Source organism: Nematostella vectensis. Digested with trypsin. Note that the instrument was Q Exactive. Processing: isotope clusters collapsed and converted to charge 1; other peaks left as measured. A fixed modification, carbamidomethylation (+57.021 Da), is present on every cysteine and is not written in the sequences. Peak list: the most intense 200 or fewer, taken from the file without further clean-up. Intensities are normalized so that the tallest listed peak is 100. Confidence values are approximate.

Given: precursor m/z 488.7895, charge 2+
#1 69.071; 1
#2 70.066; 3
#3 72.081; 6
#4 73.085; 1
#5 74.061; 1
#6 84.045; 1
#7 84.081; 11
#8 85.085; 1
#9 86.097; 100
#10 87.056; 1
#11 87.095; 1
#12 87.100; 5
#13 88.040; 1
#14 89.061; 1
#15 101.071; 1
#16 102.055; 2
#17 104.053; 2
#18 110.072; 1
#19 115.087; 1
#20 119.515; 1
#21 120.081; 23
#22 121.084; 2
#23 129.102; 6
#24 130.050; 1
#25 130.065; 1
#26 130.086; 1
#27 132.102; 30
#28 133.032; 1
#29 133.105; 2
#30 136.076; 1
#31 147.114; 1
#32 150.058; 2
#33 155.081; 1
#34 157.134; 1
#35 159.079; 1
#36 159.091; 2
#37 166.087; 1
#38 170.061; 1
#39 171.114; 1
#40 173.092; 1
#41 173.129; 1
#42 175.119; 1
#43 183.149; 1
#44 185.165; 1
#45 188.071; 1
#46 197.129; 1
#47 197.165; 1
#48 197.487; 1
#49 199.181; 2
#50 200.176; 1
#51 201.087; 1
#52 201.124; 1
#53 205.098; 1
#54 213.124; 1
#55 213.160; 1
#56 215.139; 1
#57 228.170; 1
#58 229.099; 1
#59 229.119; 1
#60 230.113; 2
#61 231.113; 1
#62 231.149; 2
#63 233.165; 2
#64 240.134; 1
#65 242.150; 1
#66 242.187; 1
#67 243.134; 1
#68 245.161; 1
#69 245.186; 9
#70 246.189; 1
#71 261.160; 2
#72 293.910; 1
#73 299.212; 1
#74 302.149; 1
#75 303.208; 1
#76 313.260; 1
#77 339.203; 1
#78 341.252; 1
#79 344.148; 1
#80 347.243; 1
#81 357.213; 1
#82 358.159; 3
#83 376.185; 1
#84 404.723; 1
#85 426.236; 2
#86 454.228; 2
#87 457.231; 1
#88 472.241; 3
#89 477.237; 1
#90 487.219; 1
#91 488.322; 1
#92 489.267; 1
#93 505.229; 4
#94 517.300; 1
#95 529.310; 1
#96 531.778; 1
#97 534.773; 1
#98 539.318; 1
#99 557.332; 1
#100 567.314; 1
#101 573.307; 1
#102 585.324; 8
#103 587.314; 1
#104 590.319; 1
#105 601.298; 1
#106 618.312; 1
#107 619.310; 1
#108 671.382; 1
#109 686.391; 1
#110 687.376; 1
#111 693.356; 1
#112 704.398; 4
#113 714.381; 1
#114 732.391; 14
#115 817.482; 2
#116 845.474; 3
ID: KVEDLFLL (high)
Chemical formula: C47H77N9O13
Monoisotopic mass: 975.5641 Da
Precursor error: +0.4 ppm
Share of listed intensity explained: 82%
Bonds covered: 6 of 7
Taxon: Nematostella vectensis
Precursor neutral mass: 975.564 Da
Cleavage: one end was not made by the enzyme
Stretches of unproven order: K1-V2
Peaks accounted for: 72.081 -> immonium V, 73.085 -> immonium V 13C, 84.045 -> immonium E-H2O, 84.081 -> immonium K-NH3, 85.085 -> immonium K-NH3 13C, 86.097 -> immonium L/I, 87.100 -> immonium L/I 13C, 88.040 -> immonium D, 102.055 -> immonium E, 120.081 -> immonium F, 121.084 -> immonium F 13C, 132.102 -> y1, 133.105 -> y1 13C, 200.176 -> a2, 201.124 -> int. VE-CO, 228.170 -> b2, 229.119 -> int. VE, 233.165 -> int. LF-CO, 245.186 -> y2, 246.189 -> y2 13C, 261.160 -> int. LF, 339.203 -> b3-H2O, 344.148 -> int. VED, 357.213 -> b3, 358.159 -> int. EDL, 376.185 -> int. DLF, 454.228 -> b4-H2O, 457.231 -> int. VEDL, 472.241 -> b4, 489.267 -> int. DLFL, 505.229 -> int. EDLF, 557.332 -> a5, 567.314 -> b5-H2O, 585.324 -> b5, 704.398 -> a6, 714.381 -> b6-H2O, 732.391 -> b6, 817.482 -> a7, 845.474 -> b7